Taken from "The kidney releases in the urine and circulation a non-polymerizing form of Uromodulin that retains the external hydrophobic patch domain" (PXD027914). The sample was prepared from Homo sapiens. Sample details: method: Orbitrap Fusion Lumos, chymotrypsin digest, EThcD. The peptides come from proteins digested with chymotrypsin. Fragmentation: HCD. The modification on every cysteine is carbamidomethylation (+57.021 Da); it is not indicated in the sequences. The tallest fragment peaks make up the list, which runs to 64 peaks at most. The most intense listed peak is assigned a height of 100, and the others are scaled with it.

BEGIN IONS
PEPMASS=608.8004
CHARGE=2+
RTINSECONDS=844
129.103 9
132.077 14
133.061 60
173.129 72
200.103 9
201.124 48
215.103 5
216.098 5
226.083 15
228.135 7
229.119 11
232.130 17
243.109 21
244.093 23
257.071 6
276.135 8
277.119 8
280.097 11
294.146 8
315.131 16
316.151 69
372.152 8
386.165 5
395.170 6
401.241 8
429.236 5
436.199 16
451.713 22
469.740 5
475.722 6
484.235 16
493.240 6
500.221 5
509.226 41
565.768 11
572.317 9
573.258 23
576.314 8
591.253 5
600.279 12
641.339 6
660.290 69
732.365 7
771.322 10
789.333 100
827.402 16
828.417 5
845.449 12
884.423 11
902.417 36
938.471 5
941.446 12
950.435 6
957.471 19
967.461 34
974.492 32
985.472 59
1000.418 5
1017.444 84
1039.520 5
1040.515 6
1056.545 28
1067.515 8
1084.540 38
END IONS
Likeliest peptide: NQELRADGTVN, 99%
PTMs: none
Formula: C48H81N17O20
Calculated mass: 1215.5844 Da
Matched intensity: 40%
Bonds covered: 8 of 10
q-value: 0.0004
Cleavage: one end was not made by the enzyme
Assigned peaks: [(133.061, "y1"), (232.130, "y2"), (732.365, "y7"), (845.449, "y8"), (974.492, "y9"), (243.109, "b2"), (372.152, "b3"), (641.339, "b5"), (827.402, "b7"), (884.423, "b8"), (985.472, "b9"), (493.240, "b9^2"), (1084.540, "b10"), (215.103, "y2-NH3"), (316.151, "y3-NH3"), (828.417, "y8-NH3"), (957.471, "y9-NH3"), (226.083, "b2-NH3"), (967.461, "b9-H2O"), (484.235, "b9-H2O^2"), (1067.515, "b10-NH3"), (1056.545, "a10"), (244.093, "internal-ADG")]